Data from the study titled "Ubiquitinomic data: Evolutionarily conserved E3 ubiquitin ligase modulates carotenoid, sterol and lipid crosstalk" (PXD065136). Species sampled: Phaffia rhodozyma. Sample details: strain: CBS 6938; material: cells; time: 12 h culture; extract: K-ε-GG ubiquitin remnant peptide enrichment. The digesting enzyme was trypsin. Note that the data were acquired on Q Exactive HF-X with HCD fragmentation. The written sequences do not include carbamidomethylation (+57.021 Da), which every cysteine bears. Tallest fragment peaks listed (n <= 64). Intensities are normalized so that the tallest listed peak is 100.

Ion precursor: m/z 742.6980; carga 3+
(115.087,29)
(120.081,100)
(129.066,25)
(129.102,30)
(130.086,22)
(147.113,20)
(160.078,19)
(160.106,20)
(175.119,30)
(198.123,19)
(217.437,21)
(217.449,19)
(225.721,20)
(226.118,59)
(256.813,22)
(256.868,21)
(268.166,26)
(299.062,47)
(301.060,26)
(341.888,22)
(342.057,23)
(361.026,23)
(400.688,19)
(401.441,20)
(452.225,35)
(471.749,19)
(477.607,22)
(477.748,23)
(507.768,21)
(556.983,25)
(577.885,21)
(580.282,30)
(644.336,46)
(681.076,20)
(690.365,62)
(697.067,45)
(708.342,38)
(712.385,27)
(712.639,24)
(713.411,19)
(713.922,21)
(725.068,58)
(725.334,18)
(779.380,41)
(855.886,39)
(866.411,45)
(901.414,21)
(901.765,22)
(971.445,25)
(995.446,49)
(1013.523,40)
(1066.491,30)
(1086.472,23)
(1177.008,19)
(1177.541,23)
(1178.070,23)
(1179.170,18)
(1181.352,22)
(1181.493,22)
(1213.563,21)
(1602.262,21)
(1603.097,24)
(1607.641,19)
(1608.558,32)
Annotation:
175.119	y1
452.225	y3
580.282	y4
708.342	y5
779.380	y6
866.411	y7
995.446	y8
1066.491	y9
1213.563	y10
471.749	b8++
1013.523	b9
120.081	F immonium
Best candidate: STK[GG]ETPALAFAESAQQYNR
How sure: confident
Chemical formula: C95H148N28O34
Monoisotopic mass: 2225.0713 Da
Intensity explained: 26%
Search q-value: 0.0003
Protein match: Golgi proteins involved in ER retention (RER) (A0A0F7SPA9)
Protein positions: 88-106
Neutral mass: 2225.072 Da
Stretches of unproven order: S1-L8, Y17-N18